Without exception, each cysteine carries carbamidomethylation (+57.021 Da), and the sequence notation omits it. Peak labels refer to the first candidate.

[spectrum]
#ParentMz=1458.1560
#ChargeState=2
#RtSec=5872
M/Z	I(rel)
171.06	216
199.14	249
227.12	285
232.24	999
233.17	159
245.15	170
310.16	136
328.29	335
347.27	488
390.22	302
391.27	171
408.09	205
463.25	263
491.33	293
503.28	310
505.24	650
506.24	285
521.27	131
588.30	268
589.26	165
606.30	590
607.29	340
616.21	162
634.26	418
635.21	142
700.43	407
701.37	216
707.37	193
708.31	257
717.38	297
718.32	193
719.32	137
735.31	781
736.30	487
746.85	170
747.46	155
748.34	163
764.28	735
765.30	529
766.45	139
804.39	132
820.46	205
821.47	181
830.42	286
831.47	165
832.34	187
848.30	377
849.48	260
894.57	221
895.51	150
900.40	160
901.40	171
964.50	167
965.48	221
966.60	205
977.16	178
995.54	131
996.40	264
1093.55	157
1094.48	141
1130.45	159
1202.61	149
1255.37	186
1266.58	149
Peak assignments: 199.14 (b2); 232.24 (y2); 310.16 (b3-H2O); 328.29 (b3); 347.27 (y3); 463.25 (a4); 491.33 (b4); 503.28 (y5); 588.30 (b5-H2O); 606.30 (b5); 707.37 (y7); 717.38 (b6-H2O); 735.31 (b6); 736.30 (b6 isotope); 764.28 (y8); 820.46 (a7); 830.42 (b7-H2O); 831.47 (b7-H2O isotope); 848.30 (b7); 849.48 (b7 isotope); 964.50 (y10); 995.54 (b8); 1093.55 (y11)
Leading candidate: TPEYDELFSGDPIWATESIGGM[Oxidation]GVDGR, confident
Modifications: oxidation on M22
Calculated mass: 2914.2967 Da
Precursor error: +0.2 ppm
Matched intensity: 48%
Bond coverage: 14 of 26
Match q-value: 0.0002
Order not fixed by the main ion series: T1-P2, S9-T16, S18-I19, G21-M22, G23-V24, G26-R27

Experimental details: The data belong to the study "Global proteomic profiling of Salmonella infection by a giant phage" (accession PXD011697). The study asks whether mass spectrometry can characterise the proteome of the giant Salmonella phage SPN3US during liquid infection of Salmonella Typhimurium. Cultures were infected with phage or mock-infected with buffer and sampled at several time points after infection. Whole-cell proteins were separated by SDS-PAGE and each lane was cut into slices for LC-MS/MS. Experimental condition: organism: Salmonella enterica serovar Typhimurium; material: cells; medium: M9CA medium with glucose. The sample was digested using trypsin. The experiment used Orbitrap Fusion Lumos as its mass spectrometer. Fragment masses are of low resolution, good to about 0.5 m/z.